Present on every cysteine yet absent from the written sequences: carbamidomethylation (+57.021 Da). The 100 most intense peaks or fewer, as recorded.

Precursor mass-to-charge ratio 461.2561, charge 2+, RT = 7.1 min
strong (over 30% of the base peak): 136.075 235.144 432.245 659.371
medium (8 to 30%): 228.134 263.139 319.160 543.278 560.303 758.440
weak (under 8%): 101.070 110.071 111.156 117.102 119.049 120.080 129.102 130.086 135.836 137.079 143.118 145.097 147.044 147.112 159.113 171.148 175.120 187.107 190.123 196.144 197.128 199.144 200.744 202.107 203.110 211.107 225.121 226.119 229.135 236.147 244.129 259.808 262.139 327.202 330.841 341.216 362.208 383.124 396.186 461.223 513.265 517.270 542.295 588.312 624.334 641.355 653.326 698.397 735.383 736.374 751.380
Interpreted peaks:
- y1, 147.112
- y2, 262.139
- y3, 319.160
- y4, 432.245
- y5, 560.303
- y6, 659.371
- y7, 758.440
- b2, 263.139
- b3, 362.208
- y1-H2O, 129.102
- y1-NH3, 130.086
- y2-H2O, 244.129
- y5-H2O, 542.295
- y5-NH3, 543.278
- y6-H2O, 641.355
- a2, 235.144
- int VV-CO, 171.148
- int VV, 199.144
- int VQ, 228.134
- int VVQ, 327.202
- int VQI, 341.216
- imm Q, 101.070
- imm Y, 136.075
- imm Y M+1, 137.079
- int VQ M+1, 229.135
- a2 M+1, 236.147
Plausible peptides:
- YVVQIGDK: confident, 99%
PTMs: none; Matched intensity: 87%; Bonds covered: 7 of 7; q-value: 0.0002; Order taken from the database: none

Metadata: The digesting enzyme was trypsin. Instrument for these spectra: Orbitrap Fusion Lumos.